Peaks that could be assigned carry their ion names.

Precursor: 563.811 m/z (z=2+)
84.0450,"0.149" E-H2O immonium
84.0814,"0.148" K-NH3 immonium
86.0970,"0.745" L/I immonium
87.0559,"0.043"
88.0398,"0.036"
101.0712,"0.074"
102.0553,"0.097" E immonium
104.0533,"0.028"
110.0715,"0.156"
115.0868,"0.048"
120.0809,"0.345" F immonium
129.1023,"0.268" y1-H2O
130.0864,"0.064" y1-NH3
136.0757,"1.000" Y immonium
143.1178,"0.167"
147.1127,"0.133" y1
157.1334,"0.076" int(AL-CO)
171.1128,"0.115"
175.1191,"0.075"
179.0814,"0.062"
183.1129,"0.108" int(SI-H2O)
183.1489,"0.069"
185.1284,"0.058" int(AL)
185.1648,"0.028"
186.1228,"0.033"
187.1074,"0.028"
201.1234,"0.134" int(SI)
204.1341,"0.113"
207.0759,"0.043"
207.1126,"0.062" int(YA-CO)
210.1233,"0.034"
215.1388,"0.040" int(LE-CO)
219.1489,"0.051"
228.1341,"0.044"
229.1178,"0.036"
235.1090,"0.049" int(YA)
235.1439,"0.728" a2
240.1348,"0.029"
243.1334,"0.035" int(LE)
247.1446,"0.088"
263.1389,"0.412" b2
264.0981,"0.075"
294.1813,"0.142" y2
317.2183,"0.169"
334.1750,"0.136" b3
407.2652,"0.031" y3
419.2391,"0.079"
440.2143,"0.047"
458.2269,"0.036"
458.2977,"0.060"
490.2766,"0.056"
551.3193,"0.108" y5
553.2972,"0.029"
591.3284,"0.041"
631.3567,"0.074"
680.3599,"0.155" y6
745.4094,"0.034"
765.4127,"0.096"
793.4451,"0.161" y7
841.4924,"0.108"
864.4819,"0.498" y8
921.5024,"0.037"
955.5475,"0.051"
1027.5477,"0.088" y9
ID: VYALEGSIFK
Chance of being right: 0.99
Modifications: none | Chemical formula: C54H83N11O15 | Theoretical neutral mass: 1125.6070 Da | Organism: Nematostella vectensis | Stretches of unproven order: G6-S7

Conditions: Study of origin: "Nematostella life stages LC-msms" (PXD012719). Species sampled: Nematostella vectensis. The enzyme used for digestion was trypsin. The instrument used was Q Exactive. Fragment m/z values are singly charged equivalents where a charge could be assigned, and as recorded otherwise.